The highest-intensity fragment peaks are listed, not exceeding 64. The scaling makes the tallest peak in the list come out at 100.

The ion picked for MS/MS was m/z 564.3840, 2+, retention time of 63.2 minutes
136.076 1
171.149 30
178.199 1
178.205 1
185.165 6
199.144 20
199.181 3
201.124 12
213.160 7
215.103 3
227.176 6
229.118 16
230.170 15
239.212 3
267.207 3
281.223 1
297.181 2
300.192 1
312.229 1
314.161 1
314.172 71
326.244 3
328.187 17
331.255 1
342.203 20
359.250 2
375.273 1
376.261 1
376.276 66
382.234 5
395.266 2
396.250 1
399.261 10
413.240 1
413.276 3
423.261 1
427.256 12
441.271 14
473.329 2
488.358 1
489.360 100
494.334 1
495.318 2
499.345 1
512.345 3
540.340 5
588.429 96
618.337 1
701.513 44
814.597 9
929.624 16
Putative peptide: VVDLLVIK[TMT6plex] - almost certain
Intensity explained: 93%; Cleavages seen: 6 of 7; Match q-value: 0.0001; Protein: NADH dehydrogenase [ubiquinone] 1 alpha subcomplex subunit 6 (Ndufa6, Q9CQZ5); Order taken from the database: none
Marked peaks:
| m/z | ion |
|---|---|
| 376.276 | y1 +K[TMT6plex] |
| 489.360 | y2 +I |
| 588.429 | y3 +V |
| 701.513 | y4 +L |
| 814.597 | y5 +L |
| 929.624 | y6 +D |
| 199.144 | b2 +VV |
| 314.172 | b3 +D |
| 427.256 | b4 +L |
| 540.340 | b5 +L |
| 359.250 | y1-17 |
| 171.149 | a2 |
| 399.261 | a4 |
| 512.345 | a5 |
| 185.165 | LV-28 internal |
| 199.181 | LL-28 internal |
| 201.124 | DL-28 internal |
| 213.160 | LV internal |
| 215.103 | VD internal |
| 227.176 | LL internal |
| 229.118 | DL internal |
| 326.244 | LLV internal |
| 328.187 | VDL internal |
| 342.203 | DLL internal |
| 441.271 | VDLL internal |
| 230.170 | whole tag |

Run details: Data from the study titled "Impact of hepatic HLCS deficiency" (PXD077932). The sample material stems from Mus musculus. The sample: run type: fraction series; material: liver; genotype: Hlcs floxed; time: 24 h fasted; tmt mix: eGFP-injected control and iCre-injected Hlcs liver knockout; fraction: 9. Proteolysis: trypsin. Mass spectrometer Orbitrap Fusion Lumos, fragmentation HCD.